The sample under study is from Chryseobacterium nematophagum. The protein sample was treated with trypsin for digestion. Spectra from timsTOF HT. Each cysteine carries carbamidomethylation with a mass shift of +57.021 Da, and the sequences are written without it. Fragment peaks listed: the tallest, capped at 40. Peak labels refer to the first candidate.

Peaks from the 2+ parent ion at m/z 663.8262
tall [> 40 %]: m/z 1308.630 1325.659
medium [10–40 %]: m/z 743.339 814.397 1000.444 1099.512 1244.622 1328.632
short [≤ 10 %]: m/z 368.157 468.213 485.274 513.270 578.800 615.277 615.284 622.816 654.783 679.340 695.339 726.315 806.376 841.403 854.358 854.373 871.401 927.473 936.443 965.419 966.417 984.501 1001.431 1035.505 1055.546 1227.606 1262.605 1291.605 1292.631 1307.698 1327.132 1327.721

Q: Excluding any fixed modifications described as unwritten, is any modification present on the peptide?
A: Yes, record oxidation on M9.

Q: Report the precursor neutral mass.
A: The calculation (m/z − 1.00728) × 2 returns 1325.638 Da.

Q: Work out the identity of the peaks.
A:
m/z 468.213: y4
m/z 615.284: y5
m/z 743.339: y6
m/z 871.401: y7
m/z 1000.444: y8
m/z 1099.512: y9
m/z 679.340: y6-CH4SO
m/z 726.315: y6-NH3
m/z 854.373: y7-NH3
m/z 936.443: y8-CH4SO
m/z 695.339: b6-NH3

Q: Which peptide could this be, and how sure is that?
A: QVVEQQFSM[+15.9949]SK (prob. 0.99)